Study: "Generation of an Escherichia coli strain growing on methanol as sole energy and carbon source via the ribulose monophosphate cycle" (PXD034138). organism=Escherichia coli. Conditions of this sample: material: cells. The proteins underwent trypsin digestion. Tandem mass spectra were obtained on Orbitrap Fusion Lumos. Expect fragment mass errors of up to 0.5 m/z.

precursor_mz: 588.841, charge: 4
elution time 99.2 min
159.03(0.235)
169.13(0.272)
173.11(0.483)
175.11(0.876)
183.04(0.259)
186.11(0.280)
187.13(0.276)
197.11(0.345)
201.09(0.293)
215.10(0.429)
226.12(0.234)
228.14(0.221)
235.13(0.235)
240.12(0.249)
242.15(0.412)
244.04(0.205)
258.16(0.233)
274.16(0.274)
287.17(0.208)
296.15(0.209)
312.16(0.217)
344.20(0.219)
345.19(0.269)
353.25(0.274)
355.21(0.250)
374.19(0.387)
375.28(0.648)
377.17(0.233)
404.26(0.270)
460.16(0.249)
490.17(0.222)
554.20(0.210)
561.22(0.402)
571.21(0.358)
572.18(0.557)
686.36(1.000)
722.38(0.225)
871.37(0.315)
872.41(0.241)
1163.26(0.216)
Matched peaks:
175.11: y1
375.28: y3
490.17: y4
686.36: y6
871.37: y8
242.15: b2
355.21: b3
722.38: b8
244.04: y2-H2O
Peptide: LKIGAPAAVQIQYQGKPVDLSR
ID confidence: 90%
Modifications: none
Bonds covered: 8 of 21
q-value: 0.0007
Protein match: Cytoskeleton protein RodZ (rodZ, Q7ABM8)
Species: Escherichia coli
Neutral mass: 2351.335 Da
Order not shown by the fragments: L1-K2, G4-A8, V9-Q14, G15-K16, P17-V18, L20-S21